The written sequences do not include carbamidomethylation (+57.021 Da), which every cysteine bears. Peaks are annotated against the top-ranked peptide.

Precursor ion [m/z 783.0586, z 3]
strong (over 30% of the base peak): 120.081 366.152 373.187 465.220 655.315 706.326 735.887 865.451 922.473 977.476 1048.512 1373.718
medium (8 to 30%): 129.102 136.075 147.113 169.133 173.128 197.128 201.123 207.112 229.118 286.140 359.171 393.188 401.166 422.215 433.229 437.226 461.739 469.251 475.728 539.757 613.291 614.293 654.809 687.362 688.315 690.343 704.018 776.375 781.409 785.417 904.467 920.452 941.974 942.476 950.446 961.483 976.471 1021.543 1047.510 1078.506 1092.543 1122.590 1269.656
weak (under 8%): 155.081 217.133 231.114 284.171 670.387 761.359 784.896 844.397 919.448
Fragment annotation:
  147.113 y(1)
  284.171 y(2)
  469.251 y(5)
  655.315 y(7)
  865.451 y(9)
  433.229 y(9)^2
  922.473 y(10)
  461.739 y(10)^2
  1021.543 y(11)
  1122.590 y(12)
  1269.656 y(13)
  941.974 y(19)^2
  366.152 b(3)
  465.220 b(4)
  706.326 b(7)
  950.446 b(9)
  475.728 b(9)^2
  1078.506 b(10)
  539.757 b(10)^2
  613.291 b(11)^2
  129.102 y(1)-18
  904.467 y(10)-18
  688.315 b(7)-18
  393.188 b(8)-18^2
  654.809 b(12)-18^2
  437.226 a(4)
  155.081 internal PG
  169.133 internal VP-28
  173.128 internal TV-28
  197.128 internal VP
  201.123 internal TV
  373.187 internal PFQ
  614.293 internal PGSPFQ
  120.081 F immonium
  942.476 y(19)^2+i
Peptide call: (+43.01)-GQHVPGSPFQFTVGPLGEGGAHK
Confidence: 80%
Close rivals: nothing close
Precursor neutral mass: 2346.154 Da

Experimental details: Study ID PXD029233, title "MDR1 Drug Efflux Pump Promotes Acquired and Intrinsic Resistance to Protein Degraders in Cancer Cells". Organism: Homo sapiens. The sample: strain: SUM159; material: cancer cells; resistance: MZ1-resistant; extract: total proteome. The proteins were cleaved with trypsin. Fragmented using HCD.